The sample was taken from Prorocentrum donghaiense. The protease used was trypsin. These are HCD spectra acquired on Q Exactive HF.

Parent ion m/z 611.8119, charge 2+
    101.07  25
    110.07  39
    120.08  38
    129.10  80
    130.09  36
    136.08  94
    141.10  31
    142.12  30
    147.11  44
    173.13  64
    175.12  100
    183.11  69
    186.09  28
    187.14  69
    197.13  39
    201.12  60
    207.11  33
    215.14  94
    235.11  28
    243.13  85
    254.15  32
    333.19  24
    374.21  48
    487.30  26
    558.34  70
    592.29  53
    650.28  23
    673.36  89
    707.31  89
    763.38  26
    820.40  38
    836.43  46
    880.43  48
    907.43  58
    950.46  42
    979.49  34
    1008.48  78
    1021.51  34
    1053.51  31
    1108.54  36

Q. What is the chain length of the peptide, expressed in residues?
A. It has 11 residues.

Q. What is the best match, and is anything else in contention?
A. LTTSIDQMSAR [good, 90%]

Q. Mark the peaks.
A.
101.07  immonium Q
175.12  y1
187.14  a2
197.13  b2-H2O
215.14  b2
333.19  y3
592.29  y5
707.31  y6
820.40  y7
907.43  y8
1008.48  y9

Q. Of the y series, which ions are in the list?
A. y1, y3, y5, y6, y7, y8 and y9.

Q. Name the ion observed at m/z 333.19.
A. m/z 333.19 = y3; the last 3 residues (SAR), charge 1+.

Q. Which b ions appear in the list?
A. b2.

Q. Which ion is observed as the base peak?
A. The ion y1 accounts for m/z 175.12: the last residue (R), charge 1+.